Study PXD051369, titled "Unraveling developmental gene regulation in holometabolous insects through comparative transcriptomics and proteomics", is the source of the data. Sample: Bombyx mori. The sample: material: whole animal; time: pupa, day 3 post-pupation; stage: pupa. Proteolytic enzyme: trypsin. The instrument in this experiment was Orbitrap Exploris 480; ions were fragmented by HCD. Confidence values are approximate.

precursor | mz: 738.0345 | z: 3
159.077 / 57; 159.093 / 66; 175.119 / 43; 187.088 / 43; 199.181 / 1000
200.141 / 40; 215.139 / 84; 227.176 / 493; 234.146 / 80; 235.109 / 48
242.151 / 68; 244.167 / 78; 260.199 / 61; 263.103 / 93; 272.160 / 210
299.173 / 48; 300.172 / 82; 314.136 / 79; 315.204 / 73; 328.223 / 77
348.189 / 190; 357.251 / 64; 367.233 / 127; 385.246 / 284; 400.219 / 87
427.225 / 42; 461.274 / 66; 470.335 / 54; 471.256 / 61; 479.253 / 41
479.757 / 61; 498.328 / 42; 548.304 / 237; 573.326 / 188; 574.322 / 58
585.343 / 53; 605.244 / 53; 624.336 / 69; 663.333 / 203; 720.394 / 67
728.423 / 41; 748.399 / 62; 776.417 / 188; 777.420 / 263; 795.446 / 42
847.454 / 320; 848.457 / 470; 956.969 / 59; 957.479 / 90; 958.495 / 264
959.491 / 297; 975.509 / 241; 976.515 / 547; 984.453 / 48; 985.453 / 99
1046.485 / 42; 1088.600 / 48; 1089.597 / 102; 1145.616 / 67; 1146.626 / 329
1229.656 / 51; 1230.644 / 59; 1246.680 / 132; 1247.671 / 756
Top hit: LWSAGHHDIVNDFFPSEIK
Posterior probability: 60%
Alternative assignments: something unlisted (40%)
Fragment ions: 159.09: imm. W, 260.20: y2, 300.17: b2, 573.33: y5, 720.39: y6, 956.97: y17 2+, 957.48: y17 2+ isotope